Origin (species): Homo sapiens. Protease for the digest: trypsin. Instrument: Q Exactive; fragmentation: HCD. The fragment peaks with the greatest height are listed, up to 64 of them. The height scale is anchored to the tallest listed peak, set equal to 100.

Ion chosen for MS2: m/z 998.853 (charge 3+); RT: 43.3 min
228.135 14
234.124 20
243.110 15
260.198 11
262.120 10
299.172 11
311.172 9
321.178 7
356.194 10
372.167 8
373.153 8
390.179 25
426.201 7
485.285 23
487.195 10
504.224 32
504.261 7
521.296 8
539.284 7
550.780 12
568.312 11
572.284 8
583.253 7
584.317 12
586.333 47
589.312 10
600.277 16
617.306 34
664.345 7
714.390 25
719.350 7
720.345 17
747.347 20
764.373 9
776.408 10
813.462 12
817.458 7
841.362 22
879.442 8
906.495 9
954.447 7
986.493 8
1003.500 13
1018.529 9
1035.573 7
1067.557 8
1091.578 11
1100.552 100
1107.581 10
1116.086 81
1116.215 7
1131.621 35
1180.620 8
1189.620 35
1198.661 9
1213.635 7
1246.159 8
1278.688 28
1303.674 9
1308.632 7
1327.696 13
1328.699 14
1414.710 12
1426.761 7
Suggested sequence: NFQNIFPPSATLHLSNIPPSVSEEDLK, 99%
Modified residues: none
Chemical formula: C135H208N34O43
Calculated monoisotopic mass: 2993.5135 Da
Matched intensity: 56%
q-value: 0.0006
From protein: Polypyrimidine tract-binding protein 1 (PTBP1, P26599)
Location: 471-497
Species: Homo sapiens
Precursor neutral mass: 2993.537 Da
Peaks accounted for: 228.135 internal-NI, 234.124 a2, 243.110 internal-QN, 260.198 y2, 262.120 b2, 356.194 internal-QNI, 372.167 b3-H2O, 373.153 b3-NH3, 390.179 b3, 487.195 b4-NH3, 504.224 b4, 550.780 y10 2+, 589.312 a5, 600.277 b5-NH3, 617.306 b5, 664.345 y12 2+, 720.345 y6, 747.347 b6-NH3, 764.373 b6, 1003.500 y9, 1067.557 y20 2+, 1100.552 y10, 1107.581 y21-NH3 2+, 1116.086 y21 2+, 1180.620 y22-H2O 2+, 1189.620 y22 2+, 1213.635 y11, 1414.710 y13